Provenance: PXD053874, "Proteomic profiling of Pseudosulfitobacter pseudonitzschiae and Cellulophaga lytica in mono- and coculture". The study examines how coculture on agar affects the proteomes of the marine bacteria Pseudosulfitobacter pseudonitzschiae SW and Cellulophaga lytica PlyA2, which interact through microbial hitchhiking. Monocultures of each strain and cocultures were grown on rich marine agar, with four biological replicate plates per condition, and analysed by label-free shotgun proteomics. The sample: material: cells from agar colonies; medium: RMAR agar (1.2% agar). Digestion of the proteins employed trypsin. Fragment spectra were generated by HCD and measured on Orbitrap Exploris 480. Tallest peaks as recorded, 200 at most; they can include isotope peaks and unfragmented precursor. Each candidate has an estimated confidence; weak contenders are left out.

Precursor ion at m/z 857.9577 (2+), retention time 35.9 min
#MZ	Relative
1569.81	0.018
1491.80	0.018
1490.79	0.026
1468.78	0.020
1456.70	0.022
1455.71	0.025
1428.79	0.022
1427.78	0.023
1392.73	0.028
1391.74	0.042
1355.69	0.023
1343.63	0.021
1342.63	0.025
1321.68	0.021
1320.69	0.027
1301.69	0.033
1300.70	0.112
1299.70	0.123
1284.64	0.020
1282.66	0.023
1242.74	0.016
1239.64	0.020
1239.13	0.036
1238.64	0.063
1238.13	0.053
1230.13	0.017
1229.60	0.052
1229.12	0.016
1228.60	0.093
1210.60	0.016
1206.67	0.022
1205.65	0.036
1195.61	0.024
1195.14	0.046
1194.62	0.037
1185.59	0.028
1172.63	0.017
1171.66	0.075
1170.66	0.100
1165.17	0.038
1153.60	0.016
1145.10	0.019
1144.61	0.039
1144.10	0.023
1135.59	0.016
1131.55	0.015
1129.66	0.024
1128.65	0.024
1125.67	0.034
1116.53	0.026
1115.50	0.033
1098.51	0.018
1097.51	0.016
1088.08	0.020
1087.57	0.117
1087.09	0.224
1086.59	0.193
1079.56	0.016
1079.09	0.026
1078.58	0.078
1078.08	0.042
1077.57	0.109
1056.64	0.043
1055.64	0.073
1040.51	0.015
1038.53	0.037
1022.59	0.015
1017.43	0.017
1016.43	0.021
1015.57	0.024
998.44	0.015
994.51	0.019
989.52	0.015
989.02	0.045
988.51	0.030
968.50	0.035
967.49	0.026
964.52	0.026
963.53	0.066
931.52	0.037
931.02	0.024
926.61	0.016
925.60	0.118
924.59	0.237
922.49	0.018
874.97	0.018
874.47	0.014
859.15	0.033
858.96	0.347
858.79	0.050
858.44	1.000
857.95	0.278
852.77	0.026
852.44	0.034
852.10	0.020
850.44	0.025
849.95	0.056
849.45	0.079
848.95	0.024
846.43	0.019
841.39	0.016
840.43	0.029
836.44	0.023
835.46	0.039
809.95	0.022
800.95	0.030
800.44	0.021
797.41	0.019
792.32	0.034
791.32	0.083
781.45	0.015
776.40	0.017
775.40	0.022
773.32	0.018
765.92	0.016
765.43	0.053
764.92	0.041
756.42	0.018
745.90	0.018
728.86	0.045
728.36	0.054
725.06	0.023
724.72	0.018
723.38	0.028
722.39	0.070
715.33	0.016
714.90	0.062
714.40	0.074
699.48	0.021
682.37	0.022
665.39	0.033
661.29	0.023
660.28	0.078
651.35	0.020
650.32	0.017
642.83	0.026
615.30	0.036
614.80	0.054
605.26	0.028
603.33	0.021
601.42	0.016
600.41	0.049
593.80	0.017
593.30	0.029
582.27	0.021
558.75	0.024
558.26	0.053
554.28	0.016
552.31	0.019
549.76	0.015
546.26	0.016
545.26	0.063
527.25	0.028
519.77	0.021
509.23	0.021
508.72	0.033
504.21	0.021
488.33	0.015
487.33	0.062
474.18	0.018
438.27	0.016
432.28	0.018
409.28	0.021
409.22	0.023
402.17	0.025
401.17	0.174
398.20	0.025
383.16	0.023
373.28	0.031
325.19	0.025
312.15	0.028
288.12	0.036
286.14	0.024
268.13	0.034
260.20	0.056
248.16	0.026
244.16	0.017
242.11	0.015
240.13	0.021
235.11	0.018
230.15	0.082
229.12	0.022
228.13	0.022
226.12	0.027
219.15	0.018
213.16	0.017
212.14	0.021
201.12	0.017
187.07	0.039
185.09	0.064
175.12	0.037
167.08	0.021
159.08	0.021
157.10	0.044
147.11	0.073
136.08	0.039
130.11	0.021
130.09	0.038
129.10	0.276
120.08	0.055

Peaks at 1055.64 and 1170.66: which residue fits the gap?
The two peaks differ by 115.02; this matches aspartate (D), residue mass 115.03.

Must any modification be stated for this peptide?
No reportable modification.

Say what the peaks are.
y1 147.11, y2 260.20, y3 373.28, y4 487.33, y5 600.41, y6 699.48, y8 924.59, y9 1055.64, y10 1170.66, y11 1299.70, y12 1427.78, y12++ 714.40, y13++ 764.92, y14++ 800.44, b2 187.07, b3 288.12, b5 545.26, b6 660.28, b7 791.32, b9 1016.43, b9++ 508.72, b10 1115.50, b10++ 558.26, b11 1228.60, b11++ 614.80, b12 1342.63, b13 1455.71, b13++ 728.36, y1-H2O 129.10, y1-NH3 130.09, y11-NH3 1282.66, y13-NH3++ 756.42, b4-H2O 398.20, b5-H2O 527.25, b7-H2O 773.32, b9-H2O 998.44, b10-H2O 1097.51, a2 159.08, precursor-H2O++ 848.95, precursor-NH3++ 849.45, precursor++ 857.95, int(PQV) 325.19, int(PQVL) 438.27, int(KEDM) 504.21, int(PQVLN) 552.31, y1-H2O M+1 130.11, y4 M+1 488.33, b9++ M+1 509.23, b5 M+1 546.26, y5 M+1 601.42, b11++ M+1 615.30, y12++ M+1 714.90, b13++ M+1 728.86, b7 M+1 792.32, y14++ M+1 800.95, precursor-NH3++ M+1 849.95, y8 M+1 925.60, y8 M+2 926.61, b9 M+1 1017.43, y9 M+1 1056.64, b10-H2O M+1 1098.51, y10 M+1 1171.66, b11 M+1 1229.60, y11 M+1 1300.70, y11 M+2 1301.69, b12 M+1 1343.63, y12 M+1 1428.79, b13 M+1 1456.70

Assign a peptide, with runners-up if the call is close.
DATKEDMPQVLNLIK
Conf.: near certain